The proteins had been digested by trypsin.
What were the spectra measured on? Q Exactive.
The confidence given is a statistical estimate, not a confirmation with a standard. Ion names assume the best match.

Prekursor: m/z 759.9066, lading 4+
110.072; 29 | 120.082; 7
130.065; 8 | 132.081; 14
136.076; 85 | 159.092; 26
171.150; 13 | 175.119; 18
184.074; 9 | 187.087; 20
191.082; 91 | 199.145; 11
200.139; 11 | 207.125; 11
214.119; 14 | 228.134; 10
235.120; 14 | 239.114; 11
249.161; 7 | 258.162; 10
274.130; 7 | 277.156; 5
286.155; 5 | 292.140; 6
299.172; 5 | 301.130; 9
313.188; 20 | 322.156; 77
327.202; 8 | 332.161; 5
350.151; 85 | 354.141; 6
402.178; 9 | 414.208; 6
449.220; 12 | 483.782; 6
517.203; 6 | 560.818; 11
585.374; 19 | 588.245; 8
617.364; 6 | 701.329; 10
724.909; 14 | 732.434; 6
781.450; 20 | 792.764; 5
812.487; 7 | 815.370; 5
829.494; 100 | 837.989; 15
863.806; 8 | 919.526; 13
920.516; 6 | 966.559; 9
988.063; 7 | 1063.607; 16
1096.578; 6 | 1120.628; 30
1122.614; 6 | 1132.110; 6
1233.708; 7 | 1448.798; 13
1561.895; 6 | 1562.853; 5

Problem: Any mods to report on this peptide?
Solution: None.

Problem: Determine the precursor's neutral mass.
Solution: Subtract 1.00728 from the m/z and multiply the result by 4: 3035.597 Da.

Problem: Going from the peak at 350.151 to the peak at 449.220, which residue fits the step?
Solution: The gap is 99.069, which matches valine (V), residue mass 99.068.

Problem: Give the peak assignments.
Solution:
* 110.072 = imm H
* 120.082 = imm F
* 136.076 = imm Y
* 159.092 = imm W
* 171.150 = internal VV-CO
* 175.119 = y1
* 199.145 = internal VV
* 200.139 = internal NL-CO
* 207.125 = internal PH-CO
* 214.119 = internal VN
* 228.134 = internal NL
* 235.120 = internal PH
* 239.114 = internal TH
* 249.161 = internal YI-CO
* 258.162 = internal WV-CO
* 277.156 = internal YI
* 286.155 = internal WV
* 292.140 = internal GPH
* 299.172 = internal NLA
* 301.130 = internal HY
* 313.188 = internal VVN
* 322.156 = a2
* 327.202 = internal VNL
* 350.151 = b2
* 354.141 = internal DTH
* 402.178 = internal THY
* 449.220 = b3
* 483.782 = y8++
* 517.203 = internal DTHY
* 560.818 = y10++
* 585.374 = y5
* 617.364 = y11++
* 724.909 = y14++
* 732.434 = y6
* 781.450 = y15++
* 829.494 = y7
* 837.989 = y16++
* 919.526 = y17++
* 966.559 = y8
* 988.063 = y18++
* 1063.607 = y9
* 1120.628 = y10
* 1122.614 = y21-H2O++
* 1233.708 = y11
* 1448.798 = y14
* 1561.895 = y15

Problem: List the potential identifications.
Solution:
- YWVVNLADTHYIIGSAIGPHPFPTIVR (99%)

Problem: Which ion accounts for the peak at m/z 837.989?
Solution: The peak at m/z 837.989 is the ion y16++, which here means the last 16 residues (IIGSAIGPHPFPTIVR), charge 2+.